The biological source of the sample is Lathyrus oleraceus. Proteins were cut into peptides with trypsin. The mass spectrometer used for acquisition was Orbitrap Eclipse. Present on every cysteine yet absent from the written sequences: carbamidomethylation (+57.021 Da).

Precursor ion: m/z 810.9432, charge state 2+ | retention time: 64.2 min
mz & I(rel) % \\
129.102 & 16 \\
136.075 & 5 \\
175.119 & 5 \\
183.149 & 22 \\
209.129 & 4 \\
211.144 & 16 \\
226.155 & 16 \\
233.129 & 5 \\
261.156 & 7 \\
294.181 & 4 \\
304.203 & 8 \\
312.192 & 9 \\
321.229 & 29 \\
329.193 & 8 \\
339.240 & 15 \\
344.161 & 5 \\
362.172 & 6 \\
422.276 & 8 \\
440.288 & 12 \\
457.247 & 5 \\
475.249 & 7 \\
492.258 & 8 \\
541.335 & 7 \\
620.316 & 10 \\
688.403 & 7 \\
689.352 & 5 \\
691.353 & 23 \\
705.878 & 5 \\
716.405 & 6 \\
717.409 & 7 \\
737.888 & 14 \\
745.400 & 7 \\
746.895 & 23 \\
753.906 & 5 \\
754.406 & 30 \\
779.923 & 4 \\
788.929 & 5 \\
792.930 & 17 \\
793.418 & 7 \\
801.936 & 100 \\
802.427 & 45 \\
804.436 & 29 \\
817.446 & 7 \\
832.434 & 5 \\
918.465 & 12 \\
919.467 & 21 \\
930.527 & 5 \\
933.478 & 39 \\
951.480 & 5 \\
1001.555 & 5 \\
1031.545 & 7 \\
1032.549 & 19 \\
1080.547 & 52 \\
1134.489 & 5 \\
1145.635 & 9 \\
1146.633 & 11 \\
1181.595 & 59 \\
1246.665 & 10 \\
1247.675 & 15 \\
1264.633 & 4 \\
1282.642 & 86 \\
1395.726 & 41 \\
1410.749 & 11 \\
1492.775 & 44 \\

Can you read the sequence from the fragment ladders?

Precursor: m/z 810.9432; charge: 2+; neutral mass: 1619.872 Da.

With water plus a proton (19.018) as the starting point, the y ladder from the C-terminus reads:
y1 175.119: +156.101 = R
y3 329.193: +154.074 = a gap that could be G + P
y4 492.258: +163.065 = Y
y5 620.316: +128.058 = Q
y6 691.353: +71.037 = A
y7 804.436: +113.083 = L/I
y8 933.478: +129.042 = E
y9 1080.547: +147.069 = F
y10 1181.595: +101.048 = T
y11 1282.642: +101.047 = T
y12 1395.726: +113.084 = L/I
y13 1492.775: +97.049 = P
MH+ minus the last y ion: 128.10 = K

From the N-terminus, the b series, with one proton (1.007) as its origin:
b2 226.155: +225.148 = a gap that could be K + P
b3 339.240: +113.085 = L/I
b4 440.288: +101.048 = T
b5 541.335: +101.047 = T
b6 688.403: +147.068 = F
b7 817.446: +129.043 = E
b8 930.527: +113.081 = L/I

Partial sequence: KPLTTFELAQY(154.074 Da)R. I and L are not distinguished.

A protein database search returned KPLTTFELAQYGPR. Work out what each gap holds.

GP accounts for the 154.074 gap (calc. 154.074).
Calculated mass 1619.867 Da; observed 1619.872 Da.

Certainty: 99%
Explained peaks:
m/z 136.075: imm(Y)
m/z 175.119: y_1
m/z 183.149: internal-PL-28
m/z 209.129: b_2-17
m/z 211.144: internal-PL
m/z 226.155: b_2
m/z 294.181: internal-PLT-18
m/z 312.192: internal-PLT
m/z 321.229: b_3-18
m/z 329.193: y_3
m/z 339.240: b_3
m/z 422.276: b_4-18
m/z 440.288: b_4
m/z 492.258: y_4
m/z 541.335: b_5
m/z 620.316: y_5
m/z 688.403: b_6
m/z 689.352: internal-PLTTFE
m/z 691.353: y_6
m/z 737.888: y_13-18(2+)
m/z 746.895: y_13(2+)
m/z 801.936: prec-18(2+)
m/z 802.427: prec-17(2+)
m/z 804.436: y_7
m/z 817.446: b_7
m/z 930.527: b_8
m/z 933.478: y_8
m/z 1080.547: y_9
m/z 1181.595: y_10
m/z 1264.633: y_11-18
m/z 1282.642: y_11
m/z 1395.726: y_12
m/z 1492.775: y_13